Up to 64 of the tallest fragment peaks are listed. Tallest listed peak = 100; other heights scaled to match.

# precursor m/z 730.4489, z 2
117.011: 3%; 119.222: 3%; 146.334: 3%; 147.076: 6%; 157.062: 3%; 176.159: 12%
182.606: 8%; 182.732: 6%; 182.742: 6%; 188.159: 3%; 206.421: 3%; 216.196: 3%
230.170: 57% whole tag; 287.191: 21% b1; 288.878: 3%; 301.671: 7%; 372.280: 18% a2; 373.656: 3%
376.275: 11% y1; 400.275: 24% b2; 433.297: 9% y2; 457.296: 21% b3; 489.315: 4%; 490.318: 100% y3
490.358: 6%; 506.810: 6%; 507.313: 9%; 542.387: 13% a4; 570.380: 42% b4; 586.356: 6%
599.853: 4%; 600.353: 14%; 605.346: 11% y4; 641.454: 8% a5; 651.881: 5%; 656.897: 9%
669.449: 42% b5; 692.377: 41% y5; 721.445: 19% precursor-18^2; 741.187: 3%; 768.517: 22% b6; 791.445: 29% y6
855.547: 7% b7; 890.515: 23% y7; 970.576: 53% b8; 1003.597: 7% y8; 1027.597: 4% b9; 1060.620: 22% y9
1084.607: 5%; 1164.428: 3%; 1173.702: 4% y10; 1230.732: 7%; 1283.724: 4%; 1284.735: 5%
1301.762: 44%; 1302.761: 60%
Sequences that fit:
#1 [+229.1629]-GIGLVVSN[+0.9840]GGK[+229.1629] | firm, 99%
Modified residues: a TMT 6/10/11-plex tag on the N-terminus, deamidation on N8 and a TMT 6/10/11-plex tag on K11
Precursor error: +1.4 ppm
Cleavages seen: 10 of 10
Protein match: Iron-containing alcohol dehydrogenase (DQK91_21595, A0A6P1Z9T4)
Order not shown by the fragments: none

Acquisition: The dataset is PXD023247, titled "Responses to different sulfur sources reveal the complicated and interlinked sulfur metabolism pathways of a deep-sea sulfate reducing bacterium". The sample material stems from Oceanidesulfovibrio marinus. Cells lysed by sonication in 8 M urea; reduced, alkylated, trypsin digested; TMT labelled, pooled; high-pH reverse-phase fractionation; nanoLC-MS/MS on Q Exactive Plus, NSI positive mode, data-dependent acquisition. Recorded for this sample: run type: fraction series; strain: CS1; material: cells. The protein sample was treated with trypsin for digestion. Spectra were acquired by HCD fragmentation; the instrument was Q Exactive Plus.